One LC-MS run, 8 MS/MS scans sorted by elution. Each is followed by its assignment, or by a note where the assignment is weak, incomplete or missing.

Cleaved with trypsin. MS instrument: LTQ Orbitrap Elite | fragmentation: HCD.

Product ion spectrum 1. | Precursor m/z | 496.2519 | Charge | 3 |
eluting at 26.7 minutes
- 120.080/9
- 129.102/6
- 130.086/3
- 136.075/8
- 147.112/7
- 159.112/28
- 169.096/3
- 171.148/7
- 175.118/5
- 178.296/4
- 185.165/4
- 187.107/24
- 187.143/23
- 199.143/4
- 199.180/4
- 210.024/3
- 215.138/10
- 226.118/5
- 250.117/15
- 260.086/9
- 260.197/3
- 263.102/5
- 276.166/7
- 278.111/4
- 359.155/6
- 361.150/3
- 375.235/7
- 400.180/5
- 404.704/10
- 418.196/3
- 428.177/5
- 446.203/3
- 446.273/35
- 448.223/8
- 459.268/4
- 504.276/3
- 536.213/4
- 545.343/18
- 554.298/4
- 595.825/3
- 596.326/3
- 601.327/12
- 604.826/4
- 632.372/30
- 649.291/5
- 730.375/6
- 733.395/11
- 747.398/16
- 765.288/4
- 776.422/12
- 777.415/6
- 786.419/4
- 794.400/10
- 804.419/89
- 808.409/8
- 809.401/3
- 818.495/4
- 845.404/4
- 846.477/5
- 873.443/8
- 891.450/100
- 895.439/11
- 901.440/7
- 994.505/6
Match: NYTIVSPDHGGAVR via the M+1 peak
Estimated confidence: 90%
Identified fragments: y1 175.118, y5 459.268, y6 596.326, y8 808.409, y8++ 404.704, y9 895.439, y9++ 448.223, y10 994.505, y11++ 554.298, y12++ 604.826, b2 278.111, y12-H2O++ 595.825, b3-H2O 361.150, a2 250.117, imm(Y) 136.075

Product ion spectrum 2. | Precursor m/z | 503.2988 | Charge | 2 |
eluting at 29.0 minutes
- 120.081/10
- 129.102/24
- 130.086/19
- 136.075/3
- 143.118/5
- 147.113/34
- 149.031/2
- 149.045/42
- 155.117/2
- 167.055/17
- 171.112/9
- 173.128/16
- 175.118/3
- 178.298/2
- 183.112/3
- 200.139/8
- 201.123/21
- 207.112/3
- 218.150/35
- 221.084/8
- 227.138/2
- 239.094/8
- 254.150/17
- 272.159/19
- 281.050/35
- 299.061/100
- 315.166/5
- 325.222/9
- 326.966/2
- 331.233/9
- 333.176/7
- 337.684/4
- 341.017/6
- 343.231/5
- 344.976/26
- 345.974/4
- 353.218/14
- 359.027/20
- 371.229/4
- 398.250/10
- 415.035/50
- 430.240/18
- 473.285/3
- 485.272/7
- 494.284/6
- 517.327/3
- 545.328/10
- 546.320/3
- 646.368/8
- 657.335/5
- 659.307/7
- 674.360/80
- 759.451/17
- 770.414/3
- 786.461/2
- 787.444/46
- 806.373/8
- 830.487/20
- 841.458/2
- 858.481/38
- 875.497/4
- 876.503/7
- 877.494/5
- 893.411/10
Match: RLQFEIAK via the M+1 peak
Estimated confidence: 99%
Identified fragments: y1 147.113, y2 218.150, y3 331.233, b3 398.250, b5 674.360, b5++ 337.684, b6 787.444, b7 858.481, y1-H2O 129.102, y1-NH3 130.086, y2-H2O 200.139, y2-NH3 201.123, b5-NH3 657.335, b6-NH3 770.414, b7-NH3 841.458, a5 646.368, a6 759.451, a7 830.487, p-NH3++ 494.284, imm(F) 120.081

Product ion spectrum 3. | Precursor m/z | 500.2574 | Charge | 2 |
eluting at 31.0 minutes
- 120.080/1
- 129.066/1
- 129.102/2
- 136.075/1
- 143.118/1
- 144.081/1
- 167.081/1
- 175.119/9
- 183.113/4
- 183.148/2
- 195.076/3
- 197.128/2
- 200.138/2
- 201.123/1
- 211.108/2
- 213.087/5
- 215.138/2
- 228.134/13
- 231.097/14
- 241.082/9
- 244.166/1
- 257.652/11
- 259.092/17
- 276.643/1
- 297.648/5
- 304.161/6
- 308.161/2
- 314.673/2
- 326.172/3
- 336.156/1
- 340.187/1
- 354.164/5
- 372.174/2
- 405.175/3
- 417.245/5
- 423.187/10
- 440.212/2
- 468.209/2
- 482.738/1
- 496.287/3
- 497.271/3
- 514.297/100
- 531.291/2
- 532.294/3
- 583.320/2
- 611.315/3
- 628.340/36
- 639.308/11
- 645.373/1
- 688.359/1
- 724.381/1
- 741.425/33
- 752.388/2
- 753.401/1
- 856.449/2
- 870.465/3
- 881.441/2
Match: EELNPLER
Estimated confidence: 99%
Identified fragments: y1 175.119, y2 304.161, y3 417.245, y4 514.297, y4++ 257.652, y5 628.340, y5++ 314.673, y6 741.425, y7 870.465, b2 259.092, b3 372.174, y4-H2O 496.287, y4-NH3 497.271, y5-NH3 611.315, b2-H2O 241.082, b3-H2O 354.164, b4-H2O 468.209, a2 231.097, internal LN-CO 200.138, internal LN 228.134, internal PLE 340.187

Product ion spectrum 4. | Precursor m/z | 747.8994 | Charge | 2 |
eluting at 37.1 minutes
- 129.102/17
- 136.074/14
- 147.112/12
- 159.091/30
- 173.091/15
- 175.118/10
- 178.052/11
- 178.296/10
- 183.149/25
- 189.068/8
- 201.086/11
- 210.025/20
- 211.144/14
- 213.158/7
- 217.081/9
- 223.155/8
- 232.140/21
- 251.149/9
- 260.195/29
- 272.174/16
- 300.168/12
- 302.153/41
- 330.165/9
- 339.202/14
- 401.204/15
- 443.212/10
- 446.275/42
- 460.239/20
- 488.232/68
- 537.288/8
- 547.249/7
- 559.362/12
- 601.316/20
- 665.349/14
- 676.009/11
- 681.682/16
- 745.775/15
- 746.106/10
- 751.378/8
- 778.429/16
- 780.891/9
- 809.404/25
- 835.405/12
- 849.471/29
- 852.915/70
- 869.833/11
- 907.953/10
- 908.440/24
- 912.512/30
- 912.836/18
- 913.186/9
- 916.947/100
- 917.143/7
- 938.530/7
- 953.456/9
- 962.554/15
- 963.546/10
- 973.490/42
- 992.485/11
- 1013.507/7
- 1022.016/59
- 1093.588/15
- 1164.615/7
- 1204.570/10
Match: SELAMLAIQGPHAR via the M+1 peak
Estimated confidence: 90%
Identified fragments: y1 175.118, y5 537.288, y6 665.349, y7 778.429, y8 849.471, y9 962.554, y10 1093.588, y11 1164.615, b2 217.081, b3 330.165, b4 401.204

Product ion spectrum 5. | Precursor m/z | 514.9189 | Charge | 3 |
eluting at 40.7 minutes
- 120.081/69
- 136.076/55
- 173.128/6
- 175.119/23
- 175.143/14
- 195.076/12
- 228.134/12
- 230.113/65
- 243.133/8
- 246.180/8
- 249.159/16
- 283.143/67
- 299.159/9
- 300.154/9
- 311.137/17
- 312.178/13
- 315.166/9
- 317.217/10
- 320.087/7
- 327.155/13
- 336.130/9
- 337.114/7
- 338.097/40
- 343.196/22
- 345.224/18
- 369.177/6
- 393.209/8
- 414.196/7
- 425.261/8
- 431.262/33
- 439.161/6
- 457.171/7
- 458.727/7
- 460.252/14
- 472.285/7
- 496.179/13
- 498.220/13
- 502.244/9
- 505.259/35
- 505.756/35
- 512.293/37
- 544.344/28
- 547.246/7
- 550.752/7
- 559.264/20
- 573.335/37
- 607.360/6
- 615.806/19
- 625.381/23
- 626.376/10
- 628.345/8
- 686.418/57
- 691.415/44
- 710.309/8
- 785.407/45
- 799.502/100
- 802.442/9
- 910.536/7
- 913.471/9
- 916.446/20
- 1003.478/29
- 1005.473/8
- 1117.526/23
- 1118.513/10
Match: FYINSMC(+57.02)LSLHR via the M+2 peak
Estimated confidence: 99%
Identified fragments: y1 175.119, y2 312.178, y3 425.261, y4 512.293, y5 625.381, y6 785.407, y6++ 393.209, y7 916.446, y7++ 458.727, y8 1003.478, y8++ 502.244, y9 1117.526, y9++ 559.264, y10++ 615.806, b2 311.137, y9-NH3++ 550.752, a2 283.143, internal INS 315.166, imm(F) 120.081, imm(Y) 136.076

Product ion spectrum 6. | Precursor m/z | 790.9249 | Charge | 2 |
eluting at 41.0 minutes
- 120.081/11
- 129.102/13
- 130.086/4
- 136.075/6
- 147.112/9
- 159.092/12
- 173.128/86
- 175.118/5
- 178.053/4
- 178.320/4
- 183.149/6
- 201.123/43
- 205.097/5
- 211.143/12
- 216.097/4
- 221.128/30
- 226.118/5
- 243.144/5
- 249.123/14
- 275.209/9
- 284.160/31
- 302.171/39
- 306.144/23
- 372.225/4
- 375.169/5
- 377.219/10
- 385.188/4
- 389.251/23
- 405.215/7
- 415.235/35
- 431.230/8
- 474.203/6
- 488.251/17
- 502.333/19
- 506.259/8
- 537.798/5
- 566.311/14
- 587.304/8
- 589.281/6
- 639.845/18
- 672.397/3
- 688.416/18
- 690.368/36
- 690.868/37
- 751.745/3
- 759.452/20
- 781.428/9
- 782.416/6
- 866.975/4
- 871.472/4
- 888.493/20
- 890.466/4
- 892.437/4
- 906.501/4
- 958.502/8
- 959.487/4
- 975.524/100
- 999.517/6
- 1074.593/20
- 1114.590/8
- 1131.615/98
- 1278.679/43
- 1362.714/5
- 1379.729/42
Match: SITFGVSEAWLNKK via the M+1 peak
Estimated confidence: 99%
Identified fragments: y1 147.112, y2 275.209, y3 389.251, y4 502.333, y5 688.416, y6 759.452, y7 888.493, y8 975.524, y9 1074.593, y9++ 537.798, y10 1131.615, y10++ 566.311, y11 1278.679, y11++ 639.845, y12 1379.729, y12++ 690.368, b2 201.123, b3 302.171, b5 506.259, b9 892.437, y1-H2O 129.102, y1-NH3 130.086, y3-NH3 372.225, y7-NH3 871.472, y8-NH3 958.502, y10-NH3 1114.590, y12-NH3 1362.714, b3-H2O 284.160, b4-H2O 431.230, b5-H2O 488.251, a2 173.128, p-H2O++ 781.428, internal FG 205.097, internal TF-CO 221.128, internal NK 243.144, internal TF 249.123, internal TFG 306.144, internal TFGV 405.215, imm(F) 120.081, imm(W) 159.092, y12++ isotope 690.868

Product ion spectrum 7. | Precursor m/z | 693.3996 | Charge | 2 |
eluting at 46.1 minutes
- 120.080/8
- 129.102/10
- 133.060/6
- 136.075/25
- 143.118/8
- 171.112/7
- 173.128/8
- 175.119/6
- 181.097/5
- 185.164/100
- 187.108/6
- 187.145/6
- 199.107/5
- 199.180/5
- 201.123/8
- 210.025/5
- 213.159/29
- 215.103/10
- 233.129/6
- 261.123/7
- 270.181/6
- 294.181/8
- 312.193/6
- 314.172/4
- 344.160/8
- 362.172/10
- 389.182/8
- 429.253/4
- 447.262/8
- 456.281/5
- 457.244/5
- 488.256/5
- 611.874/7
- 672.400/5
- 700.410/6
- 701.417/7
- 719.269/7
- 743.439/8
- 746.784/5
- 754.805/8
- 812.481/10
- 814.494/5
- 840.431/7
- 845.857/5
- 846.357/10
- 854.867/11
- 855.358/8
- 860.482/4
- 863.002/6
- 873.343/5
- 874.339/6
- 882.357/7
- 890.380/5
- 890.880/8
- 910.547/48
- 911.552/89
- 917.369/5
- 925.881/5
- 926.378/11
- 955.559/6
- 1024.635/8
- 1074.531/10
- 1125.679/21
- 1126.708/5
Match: YPTLPIQIGGGIR via the M+1 peak
Estimated confidence: 75%
Identified fragments: y1 175.119, y7 700.410, y9 910.547, b2 261.123, b3 362.172, y9-NH3++ 447.262, b3-H2O 344.160, b4-H2O 457.244, a2 233.129, imm(Y) 136.075, y7 isotope 701.417, y9 isotope 911.552

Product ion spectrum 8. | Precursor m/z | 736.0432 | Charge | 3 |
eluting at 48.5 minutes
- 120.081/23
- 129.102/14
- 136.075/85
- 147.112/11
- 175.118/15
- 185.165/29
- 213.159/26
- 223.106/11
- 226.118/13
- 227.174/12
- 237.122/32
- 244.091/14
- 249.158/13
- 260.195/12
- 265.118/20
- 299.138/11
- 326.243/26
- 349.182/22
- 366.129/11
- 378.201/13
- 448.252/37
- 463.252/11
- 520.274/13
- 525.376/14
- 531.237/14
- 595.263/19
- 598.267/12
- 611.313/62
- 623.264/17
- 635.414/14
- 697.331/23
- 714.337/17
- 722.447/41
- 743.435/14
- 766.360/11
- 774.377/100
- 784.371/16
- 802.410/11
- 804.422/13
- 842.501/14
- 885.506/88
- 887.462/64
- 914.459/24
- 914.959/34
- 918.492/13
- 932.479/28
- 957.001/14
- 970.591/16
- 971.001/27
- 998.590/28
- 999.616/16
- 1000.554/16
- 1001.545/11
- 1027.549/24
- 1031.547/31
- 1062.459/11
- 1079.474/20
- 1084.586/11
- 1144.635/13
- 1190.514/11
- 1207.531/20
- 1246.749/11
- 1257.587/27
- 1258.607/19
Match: QTTHFVSYDQLYSYVLLK via the M+1 peak
Estimated confidence: 90%
Identified fragments: y1 147.112, y2 260.195, y5 635.414, y6 722.447, y7 885.506, y8 998.590, b9 1079.474, b10 1207.531, y1-H2O 129.102, b5-NH3 598.267, b5-H2O++ 299.138, b6-NH3 697.331, b7-NH3 784.371, b9-NH3 1062.459, b9-H2O++ 531.237, b10-NH3 1190.514, b10-H2O++ 595.263, internal VLL 326.243, internal SYD 366.129, internal SYVL 463.252, imm(F) 120.081, imm(Y) 136.075